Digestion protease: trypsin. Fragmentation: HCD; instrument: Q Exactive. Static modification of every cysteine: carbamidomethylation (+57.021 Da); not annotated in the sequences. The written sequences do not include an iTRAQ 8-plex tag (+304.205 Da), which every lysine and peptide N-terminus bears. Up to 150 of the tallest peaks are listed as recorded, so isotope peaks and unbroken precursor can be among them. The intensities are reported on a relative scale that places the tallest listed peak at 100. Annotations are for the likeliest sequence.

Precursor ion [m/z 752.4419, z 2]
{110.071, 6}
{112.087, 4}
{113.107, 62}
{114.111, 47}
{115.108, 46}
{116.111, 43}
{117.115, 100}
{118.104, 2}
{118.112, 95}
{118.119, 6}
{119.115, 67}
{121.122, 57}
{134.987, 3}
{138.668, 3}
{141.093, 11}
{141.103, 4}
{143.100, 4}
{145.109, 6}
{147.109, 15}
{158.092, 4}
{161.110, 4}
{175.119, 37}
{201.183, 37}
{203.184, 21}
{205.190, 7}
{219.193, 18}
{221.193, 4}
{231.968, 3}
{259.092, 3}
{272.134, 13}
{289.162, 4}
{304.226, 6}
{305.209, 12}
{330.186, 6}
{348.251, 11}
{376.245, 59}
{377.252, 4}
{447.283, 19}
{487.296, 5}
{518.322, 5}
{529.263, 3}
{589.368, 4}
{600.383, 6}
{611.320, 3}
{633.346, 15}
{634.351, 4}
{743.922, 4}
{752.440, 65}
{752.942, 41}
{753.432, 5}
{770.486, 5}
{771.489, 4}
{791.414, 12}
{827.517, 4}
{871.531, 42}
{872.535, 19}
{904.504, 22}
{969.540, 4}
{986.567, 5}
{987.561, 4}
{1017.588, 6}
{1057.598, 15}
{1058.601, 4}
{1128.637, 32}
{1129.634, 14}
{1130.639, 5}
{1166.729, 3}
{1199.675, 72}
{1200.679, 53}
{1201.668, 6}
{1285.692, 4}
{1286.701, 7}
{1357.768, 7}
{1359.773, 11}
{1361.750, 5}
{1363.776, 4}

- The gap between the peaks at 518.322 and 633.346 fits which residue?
  It works out to 115.024, which fits aspartate (D) (residue mass 115.027).

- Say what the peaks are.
  y_1+ at 175.119, y_2+ at 289.162, y_4+ at 487.296, y_5+ at 600.383, y_7+ at 770.486, y_8+ at 871.531, y_9+ at 986.567, y_10+ at 1057.598, y_11+ at 1128.637, b_1+ at 376.245, b_2+ at 447.283, b_3+ at 518.322, b_4+ at 633.346, b_6+ at 791.414, b_7+ at 904.504, b_8+ at 1017.588, y_1-NH3+ at 158.092, y_2-NH3+ at 272.134, y_9-NH3+ at 969.540, a_1+ at 348.251, precursor-NH3++ at 743.922, precursor++ at 752.440, immonium R-NH3 at 112.087, tag reporter at 113.107, tag reporter at 114.111, tag reporter at 115.108, tag reporter at 116.111, tag reporter at 117.115, tag reporter at 118.104, tag reporter at 118.112, tag reporter at 118.119, tag reporter at 119.115, tag reporter at 121.122, b_4+ M+1 at 634.351, precursor++ M+1 at 752.942, y_7+ M+1 at 771.489, y_8+ M+1 at 872.535, y_10+ M+1 at 1058.601, y_11+ M+1 at 1129.634, y_11+ M+2 at 1130.639

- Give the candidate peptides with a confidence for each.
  {"AAADTGLIVVNR": "near certain"}

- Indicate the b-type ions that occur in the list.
  b1, b2, b3, b4, b6, b7 and b8.

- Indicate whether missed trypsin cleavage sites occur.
  There are none.

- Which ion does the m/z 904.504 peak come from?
  m/z 904.504, ion b_7+, the first 7 residues (AAADTGL), charge 1+.